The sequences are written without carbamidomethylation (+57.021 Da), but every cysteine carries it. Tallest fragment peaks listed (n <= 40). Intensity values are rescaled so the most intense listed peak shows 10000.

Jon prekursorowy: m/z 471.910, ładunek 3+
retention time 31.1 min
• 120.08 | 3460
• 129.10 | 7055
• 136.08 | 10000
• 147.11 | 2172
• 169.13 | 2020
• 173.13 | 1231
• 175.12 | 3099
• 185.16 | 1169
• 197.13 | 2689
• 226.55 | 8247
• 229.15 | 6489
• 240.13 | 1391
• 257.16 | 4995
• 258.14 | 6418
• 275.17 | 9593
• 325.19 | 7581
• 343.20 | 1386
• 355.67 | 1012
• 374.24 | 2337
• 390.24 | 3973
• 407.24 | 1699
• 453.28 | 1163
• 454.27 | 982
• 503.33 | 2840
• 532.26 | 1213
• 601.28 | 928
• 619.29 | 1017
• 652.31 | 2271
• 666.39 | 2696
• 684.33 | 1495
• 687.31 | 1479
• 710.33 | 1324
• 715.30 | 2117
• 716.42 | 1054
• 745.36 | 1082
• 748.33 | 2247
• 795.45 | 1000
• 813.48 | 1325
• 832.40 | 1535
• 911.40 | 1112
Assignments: 136.08 = imm(Y), 175.12 = y1, 325.19 = y5-NH3++, 390.24 = y3, 503.33 = y4, 532.26 = b4, 601.28 = b5-H2O, 619.29 = b5, 666.39 = y5, 684.33 = b6-CH4SO, 748.33 = b6, 795.45 = y6, 911.40 = b7
Proposed peptide: M[Oxidation]RDISEYLSKR - 99%
PTMs: oxidation on M1
Chemical formula: C59H100N18O20S
Theoretical neutral mass: 1412.7082 Da
Share of listed intensity explained: 34%
Cleavages seen: 6 of 10
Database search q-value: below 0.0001
Protein: Alcohol dehydrogenase, class IV (Ferpe_1767, H9UE77)
Residues: 30-40
Protein's organism: Fervidobacterium pennivorans
Observed mass: 1412.708 Da

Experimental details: organism=Fervidobacterium pennivorans DSM 9078. Proteins were extracted by bead-beating, briefly run into SDS-PAGE as a single band, alkylated and digested with trypsin. Peptides were analysed on an Orbitrap Exploris 480 in data-dependent mode and quantified by spectral counting. Sample details: strain: DSM 9078; genome: CP003260. Proteins were subjected to digestion with trypsin. The mass spectrometer used for acquisition was Orbitrap Exploris 480.